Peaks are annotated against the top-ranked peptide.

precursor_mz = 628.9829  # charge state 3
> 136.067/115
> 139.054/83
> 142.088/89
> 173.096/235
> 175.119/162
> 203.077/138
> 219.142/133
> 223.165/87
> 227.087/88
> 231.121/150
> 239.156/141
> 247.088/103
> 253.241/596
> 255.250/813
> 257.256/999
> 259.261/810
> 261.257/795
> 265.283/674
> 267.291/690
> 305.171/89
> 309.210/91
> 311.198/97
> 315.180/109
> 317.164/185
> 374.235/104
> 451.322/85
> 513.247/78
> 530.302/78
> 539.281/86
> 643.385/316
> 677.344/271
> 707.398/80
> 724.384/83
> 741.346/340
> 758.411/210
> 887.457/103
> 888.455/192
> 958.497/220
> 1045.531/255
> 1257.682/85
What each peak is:
175.119  y(1)
530.302  y(4)
539.281  b(2)
643.385  y(5)
677.344  b(4)-CH4SO
741.346  b(4)
758.411  y(6)
887.457  y(7)
958.497  y(8)
1045.531  y(9)
Proposed peptide: [+304.2071]-SM[+15.9949]SDVSAEDIQNLR, 99%
Modified residues: a TMTpro tag on the N-terminus and oxidation on M2 | Calculated mass: 1883.9219 Da | Mass error: +2.6 ppm | Intensity explained: 20% | Backbone bonds with an ion: 9 of 13 | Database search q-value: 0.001 | Order not shown by the fragments: S1-M2, S3-D4, Q11-L13

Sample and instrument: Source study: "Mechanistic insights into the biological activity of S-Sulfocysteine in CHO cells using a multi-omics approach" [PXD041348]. The origin of the sample is Cricetulus griseus. Recorded for this sample: run type: fraction series; strain: CHO-K1 GS; material: cells; extract: tryptic peptides, high pH reversed-phase fraction; fraction: fraction 1. Protease: trypsin. Instrument = timsTOF Pro.